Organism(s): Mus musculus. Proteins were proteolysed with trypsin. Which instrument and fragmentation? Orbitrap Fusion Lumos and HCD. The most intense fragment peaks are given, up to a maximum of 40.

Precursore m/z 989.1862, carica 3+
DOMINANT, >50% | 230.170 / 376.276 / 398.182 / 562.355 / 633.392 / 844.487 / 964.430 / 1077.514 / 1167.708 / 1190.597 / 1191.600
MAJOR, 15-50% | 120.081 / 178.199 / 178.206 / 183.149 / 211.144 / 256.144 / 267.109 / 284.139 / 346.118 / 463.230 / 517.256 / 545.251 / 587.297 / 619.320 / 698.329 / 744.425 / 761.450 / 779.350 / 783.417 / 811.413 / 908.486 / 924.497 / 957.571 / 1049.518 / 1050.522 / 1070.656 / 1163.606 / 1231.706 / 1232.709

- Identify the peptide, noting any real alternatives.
  HEPVGVC[Carbamidomethyl]GQIIPWNFPLLM[Oxidation]QAWK[TMT6plex]
Certainty: near certain

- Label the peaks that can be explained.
  376.276 -> y(1) | 562.355 -> y(2) | 633.392 -> y(3) | 761.450 -> y(4) | 908.486 -> y(5) | 1231.706 -> y(8) | 267.109 -> b(2) | 463.230 -> b(4) | 619.320 -> b(6) | 779.350 -> b(7) | 964.430 -> b(9) | 1077.514 -> b(10) | 1190.597 -> b(11) | 744.425 -> y(4)-NH3 | 844.487 -> y(5)-CH4SO | 957.571 -> y(6)-CH4SO | 1070.656 -> y(7)-CH4SO | 1167.708 -> y(8)-CH4SO | 1049.518 -> a(10) | 183.149 -> int. IP-CO | 211.144 -> int. IP | 256.144 -> int. PW-CO | 284.139 -> int. PW | 346.118 -> int. C[Carbamidomethyl]GQ | 398.182 -> int. PWN | 545.251 -> int. PWNF | 120.081 -> F immonium | 230.170 -> cleaved tag | 1050.522 -> a(10) 13C | 1191.600 -> b(11) 13C | 1232.709 -> y(8) 13C

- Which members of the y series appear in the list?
  y1, y2, y3, y4, y5 and y8.

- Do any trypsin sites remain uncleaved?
  There are none.